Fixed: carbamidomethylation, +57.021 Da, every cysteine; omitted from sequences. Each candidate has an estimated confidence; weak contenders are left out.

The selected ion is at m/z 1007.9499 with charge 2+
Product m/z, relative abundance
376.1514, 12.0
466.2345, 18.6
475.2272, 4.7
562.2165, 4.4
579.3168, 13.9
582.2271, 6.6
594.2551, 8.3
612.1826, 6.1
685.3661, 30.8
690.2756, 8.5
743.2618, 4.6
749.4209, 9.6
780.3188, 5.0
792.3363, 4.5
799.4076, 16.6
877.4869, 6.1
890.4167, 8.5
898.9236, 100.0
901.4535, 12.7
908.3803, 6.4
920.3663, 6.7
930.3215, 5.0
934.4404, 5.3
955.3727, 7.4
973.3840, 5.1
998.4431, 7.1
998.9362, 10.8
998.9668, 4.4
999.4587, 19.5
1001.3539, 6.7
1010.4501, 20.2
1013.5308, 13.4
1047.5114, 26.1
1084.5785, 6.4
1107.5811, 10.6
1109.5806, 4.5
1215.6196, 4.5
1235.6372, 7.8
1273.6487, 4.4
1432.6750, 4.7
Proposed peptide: YGMTECGMALTNPLNGER at M+1 (prob. 90%)
PTMs: only the fixed ones
Monoisotopic mass: 2012.8754 Da
Explained intensity: 25%
Stretches of unproven order: Y1-E5, C6-G7, L10-T11, P13-L14, N15-R18
Peak assignments:
y(4)	475.2272
b(5)	582.2271
y(6)	685.3661
y(7)	799.4076
b(8)	930.3215
parent-H2O++	998.4431
parent-NH3++	998.9362
b(9)	1001.3539
y(9)	1013.5308
y(10)	1084.5785
y(11)	1215.6196
y(13)	1432.6750

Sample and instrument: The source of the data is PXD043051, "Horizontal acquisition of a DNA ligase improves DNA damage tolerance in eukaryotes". The origin of the sample is Adineta vaga. For digestion, trypsin was used. The spectra were recorded on timsTOF Pro.